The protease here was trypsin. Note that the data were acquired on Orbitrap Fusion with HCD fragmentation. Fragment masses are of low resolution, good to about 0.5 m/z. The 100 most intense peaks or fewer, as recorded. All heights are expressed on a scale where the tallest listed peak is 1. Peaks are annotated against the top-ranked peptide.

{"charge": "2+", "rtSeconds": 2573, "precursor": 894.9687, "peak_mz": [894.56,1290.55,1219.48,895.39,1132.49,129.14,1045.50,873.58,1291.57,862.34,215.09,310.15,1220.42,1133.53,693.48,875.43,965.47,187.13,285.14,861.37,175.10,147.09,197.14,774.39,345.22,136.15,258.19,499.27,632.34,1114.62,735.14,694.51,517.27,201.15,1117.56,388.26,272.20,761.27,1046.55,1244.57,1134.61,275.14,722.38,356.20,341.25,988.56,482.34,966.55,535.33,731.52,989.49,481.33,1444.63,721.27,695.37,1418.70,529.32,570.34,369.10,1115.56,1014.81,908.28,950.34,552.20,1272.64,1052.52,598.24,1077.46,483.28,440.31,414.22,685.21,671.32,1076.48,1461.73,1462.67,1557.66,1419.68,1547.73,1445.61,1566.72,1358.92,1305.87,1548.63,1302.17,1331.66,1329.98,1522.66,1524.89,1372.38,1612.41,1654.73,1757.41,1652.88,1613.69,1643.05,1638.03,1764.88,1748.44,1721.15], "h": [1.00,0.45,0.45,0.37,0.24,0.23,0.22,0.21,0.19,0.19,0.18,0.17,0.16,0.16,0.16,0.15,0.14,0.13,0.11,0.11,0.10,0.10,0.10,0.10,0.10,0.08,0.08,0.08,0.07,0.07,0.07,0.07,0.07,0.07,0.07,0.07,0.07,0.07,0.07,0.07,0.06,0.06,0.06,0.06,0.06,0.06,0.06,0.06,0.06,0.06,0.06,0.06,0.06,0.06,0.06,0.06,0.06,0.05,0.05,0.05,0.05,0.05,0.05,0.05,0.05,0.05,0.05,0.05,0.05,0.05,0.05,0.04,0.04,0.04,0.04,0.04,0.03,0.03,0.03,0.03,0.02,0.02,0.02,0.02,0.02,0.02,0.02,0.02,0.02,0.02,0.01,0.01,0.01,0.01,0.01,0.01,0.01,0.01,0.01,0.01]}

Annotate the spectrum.
- y1 +K, 147.09
- y2 +Q, 275.14
- y3 +I, 388.26
- y4 +E, 517.27
- y5 +D, 632.34
- y6 +E, 761.27
- y7 +N, 875.43
- y8 +L, 988.56
- y9 +G, 1045.50
- y10 +S, 1132.49
- y11 +S, 1219.48
- y12 +A, 1290.55
- y13 +K[Carbamyl], 1461.73
- y13^2, 731.52
- b2 +IT, 215.09
- b4 +IK[Carbamyl], 499.27
- b5 +A, 570.34
- b12, 1272.64
- y1-H2O, 129.14
- y2-NH3, 258.19
- y13-NH3, 1444.63
- y14-NH3, 1557.66
- b2-H2O, 197.14
- b3-H2O, 310.15
- b4-H2O, 481.33
- b4-NH3, 482.34
- a2, 187.13
- a12, 1244.57
- y9+i, 1046.55
- y10+i, 1133.53
- y11+i, 1220.42
- y12+i, 1291.57
- y13-NH3+i, 1445.61
- y13+i, 1462.67

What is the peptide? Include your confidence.
ITIK[Carbamyl]ASSGLNEDEIQK
Certainty: 90%

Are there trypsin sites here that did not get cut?
No missed cleavages.

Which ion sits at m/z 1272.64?
For m/z 1272.64, the assignment is b12: the first 12 residues (ITIKASSGLNED), charge 1+.

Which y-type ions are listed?
y1, y2, y3, y4, y5, y6, y7, y8, y9, y10, y11, y12 and y13.